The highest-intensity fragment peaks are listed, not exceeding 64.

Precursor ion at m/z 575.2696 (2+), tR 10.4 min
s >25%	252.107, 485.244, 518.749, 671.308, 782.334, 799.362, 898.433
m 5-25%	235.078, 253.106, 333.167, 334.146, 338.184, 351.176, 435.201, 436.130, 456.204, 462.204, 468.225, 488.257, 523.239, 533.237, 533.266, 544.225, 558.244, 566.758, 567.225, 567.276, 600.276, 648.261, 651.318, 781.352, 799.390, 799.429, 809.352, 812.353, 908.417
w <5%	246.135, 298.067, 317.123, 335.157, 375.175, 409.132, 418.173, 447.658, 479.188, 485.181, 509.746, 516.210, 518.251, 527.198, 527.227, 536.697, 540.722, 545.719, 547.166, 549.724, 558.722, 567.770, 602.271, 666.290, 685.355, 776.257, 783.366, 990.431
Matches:
1. NHVQADFYR (99%)
Mods: none; Calculated mass: 1148.5363 Da; Mass error: -10.1 ppm; Intensity explained: 62%; Backbone bonds with an ion: 7 of 8; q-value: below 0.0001; Precursor neutral mass: 1148.525 Da; Peptide ends: one end was not made by the enzyme; Order taken from the database: Y8-R9
What each peak is: 235.08 b2-NH3 | 252.11 b2 | 333.17 b3-H2O | 334.15 b3-NH3 | 338.18 y2 | 351.18 b3 | 462.20 b4-NH3 | 468.23 y3-NH3 | 485.24 y3 | 509.75 y8-NH3++ | 518.25 y8++ | 533.24 b5-NH3 | 566.76 precursor-NH3++ | 600.28 y4 | 648.26 b6-NH3 | 671.31 y5 | 781.35 y6-H2O | 782.33 y6-NH3 | 799.36 y6 | 812.35 b7 | 898.43 y7

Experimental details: Experimental condition: organism: Macaca fascicularis; material: sperm. The digesting enzyme was trypsin. These spectra were measured on timsTOF Pro.